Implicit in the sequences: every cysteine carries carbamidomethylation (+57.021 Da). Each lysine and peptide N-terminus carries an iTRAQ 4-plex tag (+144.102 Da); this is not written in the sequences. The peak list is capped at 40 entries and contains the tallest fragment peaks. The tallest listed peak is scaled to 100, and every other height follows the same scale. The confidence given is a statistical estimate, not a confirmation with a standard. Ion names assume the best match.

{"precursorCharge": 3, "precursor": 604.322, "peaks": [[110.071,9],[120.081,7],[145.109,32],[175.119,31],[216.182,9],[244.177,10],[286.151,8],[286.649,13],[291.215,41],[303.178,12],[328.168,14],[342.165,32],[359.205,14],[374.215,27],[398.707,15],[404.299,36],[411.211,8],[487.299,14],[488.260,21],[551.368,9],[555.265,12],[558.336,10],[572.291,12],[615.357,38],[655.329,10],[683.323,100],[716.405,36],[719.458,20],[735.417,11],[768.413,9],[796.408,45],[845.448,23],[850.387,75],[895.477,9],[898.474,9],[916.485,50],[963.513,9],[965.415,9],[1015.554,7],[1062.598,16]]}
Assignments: 110.071: immonium H, 145.109: intact tag, 175.119: y1, 286.151: y2-NH3, 303.178: y2, 342.165: b5++, 374.215: y3, 398.707: b6++, 411.211: b2, 487.299: y4, 555.265: b4, 558.336: y5, 615.357: y6, 655.329: a5, 683.323: b5, 716.405: y7, 768.413: a6, 796.408: b6, 845.448: y8, 895.477: b7, 898.474: y9-H2O, 916.485: y9, 1015.554: y10
Plausible peptides:
  HESGQLVAETGALAQR, 0.99
Modifications: only the fixed ones
Monoisotopic mass: 1809.9455 Da
Share of listed intensity explained: 63%
Backbone bonds with an ion: 13 of 15
Protein: Tektin-4 (Tekt4, Q149S1)
Position in protein: 79-94
Organism: Mus musculus
Neutral mass: 1809.944 Da
Order not shown by the fragments: H1-E2, S3-G4

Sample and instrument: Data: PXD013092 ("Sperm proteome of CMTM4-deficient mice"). Biological source: Mus musculus. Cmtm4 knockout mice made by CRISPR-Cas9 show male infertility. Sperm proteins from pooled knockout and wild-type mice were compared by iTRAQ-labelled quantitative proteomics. The sample: material: sperm; itraq mix: Cmtm4 knockout and wild type. Proteins were cut into peptides with trypsin. Spectra were acquired on Q Exactive.